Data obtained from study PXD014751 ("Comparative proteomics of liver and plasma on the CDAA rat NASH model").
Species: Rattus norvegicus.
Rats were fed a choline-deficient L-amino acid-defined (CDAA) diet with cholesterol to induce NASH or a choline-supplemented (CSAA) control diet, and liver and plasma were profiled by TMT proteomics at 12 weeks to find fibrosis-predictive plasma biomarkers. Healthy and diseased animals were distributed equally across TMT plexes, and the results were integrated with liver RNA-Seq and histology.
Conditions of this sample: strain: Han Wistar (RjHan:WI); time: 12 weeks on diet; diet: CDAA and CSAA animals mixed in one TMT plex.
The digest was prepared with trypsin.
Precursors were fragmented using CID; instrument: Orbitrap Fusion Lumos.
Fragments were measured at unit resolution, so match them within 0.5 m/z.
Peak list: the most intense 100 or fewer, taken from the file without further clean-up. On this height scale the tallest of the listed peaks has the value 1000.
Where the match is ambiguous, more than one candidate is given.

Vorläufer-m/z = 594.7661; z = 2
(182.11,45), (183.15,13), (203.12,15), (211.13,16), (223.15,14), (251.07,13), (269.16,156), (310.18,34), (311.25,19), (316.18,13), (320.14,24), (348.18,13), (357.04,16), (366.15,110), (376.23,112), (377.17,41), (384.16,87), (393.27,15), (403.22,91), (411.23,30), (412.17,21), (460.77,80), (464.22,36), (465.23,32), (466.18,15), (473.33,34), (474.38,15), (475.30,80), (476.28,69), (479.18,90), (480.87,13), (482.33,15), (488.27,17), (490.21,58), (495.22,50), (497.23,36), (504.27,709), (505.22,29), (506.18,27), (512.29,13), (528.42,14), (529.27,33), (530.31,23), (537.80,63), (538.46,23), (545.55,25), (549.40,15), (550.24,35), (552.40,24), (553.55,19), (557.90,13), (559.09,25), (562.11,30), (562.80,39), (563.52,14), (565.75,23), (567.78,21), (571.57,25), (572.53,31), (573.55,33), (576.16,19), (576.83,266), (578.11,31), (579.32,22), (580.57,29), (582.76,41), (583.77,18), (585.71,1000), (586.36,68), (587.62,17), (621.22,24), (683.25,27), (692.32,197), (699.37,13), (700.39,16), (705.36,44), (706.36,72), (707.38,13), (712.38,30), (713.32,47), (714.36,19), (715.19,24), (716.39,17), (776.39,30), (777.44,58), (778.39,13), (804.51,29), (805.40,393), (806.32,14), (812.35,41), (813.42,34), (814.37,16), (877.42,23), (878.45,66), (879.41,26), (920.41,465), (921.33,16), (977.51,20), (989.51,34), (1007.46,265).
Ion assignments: 182.11 = y(1) | 269.16 = y(2) | 366.15 = y(3)-H2O | 384.16 = y(3) | 479.18 = y(4)-H2O | 497.23 = y(4) | 550.24 = y(5)-H2O | 585.71 = parent-H2O^2 | 621.22 = b(3) | 683.25 = y(6) | 692.32 = b(4) | 777.44 = a(5) | 805.40 = b(5) | 806.32 = b(5) isotope | 812.35 = y(7) | 920.41 = b(6) | 921.33 = b(6) isotope | 989.51 = b(7)-H2O | 1007.46 = b(7)
ID: (tmt)-M(ox)EDALDSY (secure)
Elemental formula: C47[13C]4H78N9[15N]O20S
Calculated monoisotopic mass: 1187.5219 Da
Precursor mass error: -3.6 ppm
Matched intensity: 48%
Bonds covered: 7 of 7
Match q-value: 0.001
Order not shown by the fragments: none